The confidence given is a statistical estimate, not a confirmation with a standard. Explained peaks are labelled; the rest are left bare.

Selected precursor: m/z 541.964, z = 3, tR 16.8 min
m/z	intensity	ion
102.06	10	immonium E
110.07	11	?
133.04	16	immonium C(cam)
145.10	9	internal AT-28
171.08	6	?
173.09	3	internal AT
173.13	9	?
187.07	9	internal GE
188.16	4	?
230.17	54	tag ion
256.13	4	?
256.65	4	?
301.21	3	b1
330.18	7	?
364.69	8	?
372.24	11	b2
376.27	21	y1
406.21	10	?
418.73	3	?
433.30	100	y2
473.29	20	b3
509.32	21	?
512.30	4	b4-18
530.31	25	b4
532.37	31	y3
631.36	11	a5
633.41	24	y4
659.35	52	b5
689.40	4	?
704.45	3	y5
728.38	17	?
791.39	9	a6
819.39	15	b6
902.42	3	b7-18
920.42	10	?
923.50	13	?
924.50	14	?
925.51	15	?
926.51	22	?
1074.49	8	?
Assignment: (+229.16)-AATGEC(+57.02)TATVGK(+229.16) 99%
Modifications: a TMT 6/10/11-plex tag on the N-terminus, carbamidomethylation on C6 and a TMT 6/10/11-plex tag on K12
Molecular formula: C62[13C]8H120N16[15N]2O23S
Cleavages seen: 11 of 11
Protein match: Kininogen-1 (KNG1, P01042)
Taxon: Homo sapiens
Precursor neutral mass: 1622.870 Da

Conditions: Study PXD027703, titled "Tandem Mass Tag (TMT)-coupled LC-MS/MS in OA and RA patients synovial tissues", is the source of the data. The sample analysed here came from Homo sapiens. Sample details: run type: fraction series; material: synovial tissue; mixed groups: rheumatoid arthritis pools and osteoarthritis pools; extract: high pH reversed-phase peptide fraction. The digesting enzyme was trypsin. Mass spectrometer: Q Exactive. Fragmentation method: HCD.